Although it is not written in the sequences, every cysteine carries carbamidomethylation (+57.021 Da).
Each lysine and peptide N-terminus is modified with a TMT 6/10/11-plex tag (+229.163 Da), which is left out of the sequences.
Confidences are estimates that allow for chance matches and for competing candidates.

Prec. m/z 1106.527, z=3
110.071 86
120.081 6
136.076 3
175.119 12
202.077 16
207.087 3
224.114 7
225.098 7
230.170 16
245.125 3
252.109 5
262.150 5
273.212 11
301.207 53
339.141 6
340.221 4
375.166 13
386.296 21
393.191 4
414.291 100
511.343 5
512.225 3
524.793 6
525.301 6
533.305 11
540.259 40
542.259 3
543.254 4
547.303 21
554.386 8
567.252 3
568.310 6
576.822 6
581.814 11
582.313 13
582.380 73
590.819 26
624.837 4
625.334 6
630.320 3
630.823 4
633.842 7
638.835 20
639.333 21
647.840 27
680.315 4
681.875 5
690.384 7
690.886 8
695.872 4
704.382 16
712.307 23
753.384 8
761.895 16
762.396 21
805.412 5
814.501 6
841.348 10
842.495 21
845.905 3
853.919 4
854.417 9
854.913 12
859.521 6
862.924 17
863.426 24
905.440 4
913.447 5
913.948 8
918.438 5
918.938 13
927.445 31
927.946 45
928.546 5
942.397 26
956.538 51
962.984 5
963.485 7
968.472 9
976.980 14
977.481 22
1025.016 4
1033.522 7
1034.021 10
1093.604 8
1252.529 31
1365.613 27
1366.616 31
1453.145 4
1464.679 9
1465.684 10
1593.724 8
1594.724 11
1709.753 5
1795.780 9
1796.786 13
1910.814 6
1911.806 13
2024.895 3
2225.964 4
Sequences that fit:
* AIPAPYNHSNIDSDEVLFYTEGDFMSR, probability 99%
Modified residues: only the fixed ones | Chemical formula: C145[13C]4H218N35[15N]O48S | Theoretical neutral mass: 3316.5549 Da | Intensity explained: 89% | Cleavages seen: 23 of 26 | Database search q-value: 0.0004 | Neutral mass: 3316.559 Da | Termini: one end was not made by the enzyme
Matched peaks:
y(1) 175.119
y(2) 262.150
y(3) 393.191
y(4) 540.259
y(6) 712.307
y(7) 841.348
y(8) 942.397
y(10) 1252.529
y(11) 1365.613
y(12) 1464.679
y(13) 1593.724
y(15) 1795.780
y(16) 1910.814
b(1) 301.207
b(2) 414.291
b(3) 511.343
b(4) 582.380
b(6) 842.495
b(7) 956.538
b(8) 1093.604
b(8) 2+ 547.303
b(9) 2+ 590.819
b(10) 2+ 647.840
b(11) 2+ 704.382
b(12) 2+ 761.895
b(13) 2+ 805.412
b(14) 2+ 862.924
b(15) 2+ 927.445
b(16) 2+ 976.980
b(17) 2+ 1033.522
y(2)-NH3 245.125
b(9)-H2O 2+ 581.814
b(10)-H2O 2+ 638.835
b(11)-NH3 2+ 695.872
b(12)-NH3 2+ 753.384
b(14)-H2O 2+ 853.919
b(14)-NH3 2+ 854.417
b(15)-H2O 2+ 918.438
b(15)-NH3 2+ 918.938
b(16)-NH3 2+ 968.472
b(17)-NH3 2+ 1025.016
a(1) 273.212
a(2) 386.296
a(4) 554.386
a(6) 814.501
a(7) 928.546
int HS-H2O 207.087
int NH-CO 224.114
int HS 225.098
int NH 252.109
int NHS 339.141
int PYN 375.166
int PYNH 512.225
int PAPYN 543.254
int PAPYNH 680.315
Imm-H 110.071
Imm-F 120.081
Imm-Y 136.076
intact tag 230.170
b(9)-H2O 2+ 13C 582.313
b(10)-H2O 2+ 13C 639.333
b(12) 2+ 13C 762.396
b(14)-NH3 2+ 13C 854.913
b(14) 2+ 13C 863.426
b(15) 2+ 13C 927.946
b(16) 2+ 13C 977.481
b(17) 2+ 13C 1034.021
y(11) 13C 1366.616
y(12) 13C 1465.684
y(13) 13C 1594.724
y(15) 13C 1796.786
y(16) 13C 1911.806

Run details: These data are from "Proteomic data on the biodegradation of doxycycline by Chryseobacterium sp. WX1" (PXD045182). Sample organism: Chryseobacterium sp. P567. Conditions of this sample: strain: WX1; material: cells; time: 24 h; medium: doxycycline degradation medium. The proteins had been digested by trypsin. Peptides were fragmented with HCD and the spectra were recorded on Orbitrap Exploris 480.